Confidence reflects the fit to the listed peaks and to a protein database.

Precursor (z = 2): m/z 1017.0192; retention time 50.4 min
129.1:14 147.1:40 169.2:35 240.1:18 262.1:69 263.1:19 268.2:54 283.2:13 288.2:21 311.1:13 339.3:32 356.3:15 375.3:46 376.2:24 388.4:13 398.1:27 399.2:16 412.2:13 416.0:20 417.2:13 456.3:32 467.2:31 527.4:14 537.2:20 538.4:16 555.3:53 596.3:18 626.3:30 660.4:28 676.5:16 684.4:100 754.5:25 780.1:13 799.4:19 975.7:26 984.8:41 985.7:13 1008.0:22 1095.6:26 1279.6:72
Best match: SEAPAVAQPSPAQDPAQLQK (0.99)
Modifications: none
Formula: C87H141N25O31
Precursor mass error: +0.6 ppm
Share of listed intensity explained: 44%
Bond coverage: 10 of 19
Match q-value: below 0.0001
Residues the ladder does not order: S1-A3, P4-A5, P9-S10, P11-Q13, P15-Q17, L18-Q19
Peak annotations: y_1 +K (147.1) | y_3 +LQ (388.4) | y_6 +PAQ (684.4) | y_7 +D (799.4) | y_10 +PAQ (1095.6) | y_12 +PS (1279.6) | b_3 +SEA (288.2) | b_5 +PA (456.3) | b_6 +V (555.3) | b_7 +A (626.3) | b_8 +Q (754.5) | y_1-H2O (129.1) | b_6-H2O (537.2) | a_6 (527.4) | precursor-H2O^2 (1008.0)

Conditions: Species of origin: Salmonella phage SPN3US. Sample details: material: cells; medium: M9CA medium with glucose. Cleaved with trypsin. Spectrometer: Orbitrap Fusion Lumos. The fragment scans are low resolution (about ±0.5 m/z).